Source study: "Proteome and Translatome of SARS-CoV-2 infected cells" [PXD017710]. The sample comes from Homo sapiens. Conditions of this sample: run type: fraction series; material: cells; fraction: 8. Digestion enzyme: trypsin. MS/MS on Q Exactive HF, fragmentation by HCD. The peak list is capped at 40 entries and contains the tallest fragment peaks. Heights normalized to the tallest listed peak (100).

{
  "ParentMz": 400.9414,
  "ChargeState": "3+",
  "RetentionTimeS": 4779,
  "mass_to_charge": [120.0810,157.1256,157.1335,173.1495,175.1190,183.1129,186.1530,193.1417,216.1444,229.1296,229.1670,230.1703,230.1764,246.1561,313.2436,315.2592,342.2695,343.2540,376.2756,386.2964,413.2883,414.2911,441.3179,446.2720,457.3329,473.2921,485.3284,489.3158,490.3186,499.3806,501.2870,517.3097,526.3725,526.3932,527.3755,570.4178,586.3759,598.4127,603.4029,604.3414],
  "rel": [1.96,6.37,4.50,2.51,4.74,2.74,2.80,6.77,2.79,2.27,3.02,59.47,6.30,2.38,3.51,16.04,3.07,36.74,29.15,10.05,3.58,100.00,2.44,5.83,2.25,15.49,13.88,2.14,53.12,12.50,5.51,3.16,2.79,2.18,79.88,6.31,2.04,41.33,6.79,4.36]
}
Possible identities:
1. (+229.16)-IALALNK(+229.16) [low]
2. (+229.16)-LALALNK(+229.16) [low]
Precursor neutral mass: 1199.802 Da
Marked peaks (top candidate):
- y1, 376.28
- y2, 490.32
- y3, 603.40
- b1, 343.25
- b2, 414.29
- b3, 527.38
- b4, 598.41
- y2-NH3, 473.29
- y3-NH3, 586.38
- a1, 315.26
- a2, 386.30
- a3, 499.38
- a4, 570.42
- cleaved tag, 230.17